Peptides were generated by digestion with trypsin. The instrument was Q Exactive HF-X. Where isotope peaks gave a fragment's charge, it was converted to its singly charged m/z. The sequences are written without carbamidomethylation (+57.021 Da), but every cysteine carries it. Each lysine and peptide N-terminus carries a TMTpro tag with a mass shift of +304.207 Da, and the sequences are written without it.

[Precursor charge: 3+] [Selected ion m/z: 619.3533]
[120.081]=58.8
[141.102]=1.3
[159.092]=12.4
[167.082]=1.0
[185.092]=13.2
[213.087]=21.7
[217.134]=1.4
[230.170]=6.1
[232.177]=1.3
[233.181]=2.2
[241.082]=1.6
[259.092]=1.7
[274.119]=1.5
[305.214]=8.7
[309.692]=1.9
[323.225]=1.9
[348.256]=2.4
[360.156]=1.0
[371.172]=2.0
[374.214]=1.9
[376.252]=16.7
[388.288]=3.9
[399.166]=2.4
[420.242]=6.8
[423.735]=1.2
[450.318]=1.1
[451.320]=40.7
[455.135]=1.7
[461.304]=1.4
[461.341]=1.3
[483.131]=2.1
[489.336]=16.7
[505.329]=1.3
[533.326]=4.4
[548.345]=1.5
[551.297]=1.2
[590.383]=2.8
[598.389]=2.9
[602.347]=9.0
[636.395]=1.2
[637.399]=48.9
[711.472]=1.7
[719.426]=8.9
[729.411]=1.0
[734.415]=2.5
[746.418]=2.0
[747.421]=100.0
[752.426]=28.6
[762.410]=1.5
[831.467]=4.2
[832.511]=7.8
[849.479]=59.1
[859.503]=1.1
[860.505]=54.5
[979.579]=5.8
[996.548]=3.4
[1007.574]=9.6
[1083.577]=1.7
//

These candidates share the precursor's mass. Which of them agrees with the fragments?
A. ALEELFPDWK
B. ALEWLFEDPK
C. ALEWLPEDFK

Option A: ALEELFPDWK.

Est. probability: 99%
Annotated peaks: 747.42 = b4; 849.48 = y4; 120.08 = imm F; 860.51 = b5; 637.40 = y2; 451.32 = y1; 752.43 = y3; 213.09 = int. PD; 376.25 = b1; 489.34 = b2; 185.09 = int. PD-CO; 159.09 = imm W; 1007.57 = b6; 719.43 = a4; 305.21 = whole tag; 832.51 = a5; 979.58 = a6; 831.47 = y4-H2O; 996.55 = y5; 590.38 = a3; 734.42 = y3-H2O; 399.17 = int. PDW; 348.26 = a1; 259.09 = int. EE; 241.08 = int. EE-H2O; 461.34 = a2; 729.41 = b4-H2O; 360.16 = int. FPD